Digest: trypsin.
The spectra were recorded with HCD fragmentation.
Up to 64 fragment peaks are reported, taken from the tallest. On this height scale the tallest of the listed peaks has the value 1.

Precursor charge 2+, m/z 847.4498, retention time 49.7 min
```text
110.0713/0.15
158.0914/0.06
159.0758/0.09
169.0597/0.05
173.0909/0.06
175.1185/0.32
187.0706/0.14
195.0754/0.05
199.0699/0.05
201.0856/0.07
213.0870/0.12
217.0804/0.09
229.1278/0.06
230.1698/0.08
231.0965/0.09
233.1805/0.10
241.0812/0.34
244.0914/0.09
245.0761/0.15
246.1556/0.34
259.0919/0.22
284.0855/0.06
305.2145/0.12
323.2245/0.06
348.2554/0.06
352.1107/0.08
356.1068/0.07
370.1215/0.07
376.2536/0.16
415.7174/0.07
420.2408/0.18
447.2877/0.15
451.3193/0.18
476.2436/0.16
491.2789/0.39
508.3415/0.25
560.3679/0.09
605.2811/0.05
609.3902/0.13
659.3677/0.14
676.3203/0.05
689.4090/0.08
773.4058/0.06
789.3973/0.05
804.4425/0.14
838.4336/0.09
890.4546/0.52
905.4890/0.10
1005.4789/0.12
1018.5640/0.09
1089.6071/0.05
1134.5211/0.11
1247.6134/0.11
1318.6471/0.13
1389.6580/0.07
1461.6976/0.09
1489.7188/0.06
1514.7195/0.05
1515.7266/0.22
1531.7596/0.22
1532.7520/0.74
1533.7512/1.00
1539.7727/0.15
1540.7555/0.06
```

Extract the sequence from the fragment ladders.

Precursor: m/z 847.4498; charge: 2+; neutral mass: 1692.885 Da.

y ladder, read from the C-terminal end, beginning with water plus a proton (19.018):
y1 175.1185: +156.1007 = R
y2 246.1556: +71.0371 = A
y4 476.2436: +230.0880 = a gap that could be E + T
y5 605.2811: +129.0375 = E
y6 676.3203: +71.0392 = A
y7 789.3973: +113.0770 = L/I
y8 890.4546: +101.0573 = T
y9 1005.4789: +115.0243 = D
y10 1134.5211: +129.0422 = E
y11 1247.6134: +113.0923 = L/I
y12 1318.6471: +71.0337 = A
From the last y ion up to MH+: 375.25 = A with the terminal +304.21

From the N-terminus, the b series, with one proton (1.007) as its origin:
b1 376.2536: +375.2463 = A with the terminal +304.21
b2 447.2877: +71.0341 = A
b3 560.3679: +113.0802 = L/I
b4 689.4090: +129.0411 = E
b5 804.4425: +115.0335 = D
b6 905.4890: +101.0465 = T
b7 1018.5640: +113.0750 = L/I
b8 1089.6071: +71.0431 = A

Combined: (tmtpro)-AALEDTLAE<230.0880>AR. These steps give only the mass of each gap. Mass does not tell L from I, so L stands for either.

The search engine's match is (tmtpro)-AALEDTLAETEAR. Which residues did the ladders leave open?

TE weighs 230.090, for the gap of 230.0880.
Whole peptide: calculated 1692.885 Da, measured 1692.885.

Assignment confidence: high
Marked peaks:
* 890.4546 = y8
* 246.1556 = y2
* 175.1185 = y1
* 476.2436 = y4
* 376.2536 = b1
* 447.2877 = b2
* 804.4425 = b5
* 1318.6471 = y12
* 305.2145 = tag ion
* 1005.4789 = y9
* 1247.6134 = y11
* 1134.5211 = y10
* 905.4890 = b6
* 838.4336 = prec-H2O^2
* 560.3679 = b3
* 1018.5640 = b7
* 689.4090 = b4
* 158.0914 = y1-NH3
* 348.2554 = a1
* 229.1278 = y2-NH3
* 789.3973 = y7
* 1089.6071 = b8
* 605.2811 = y5
* 676.3203 = y6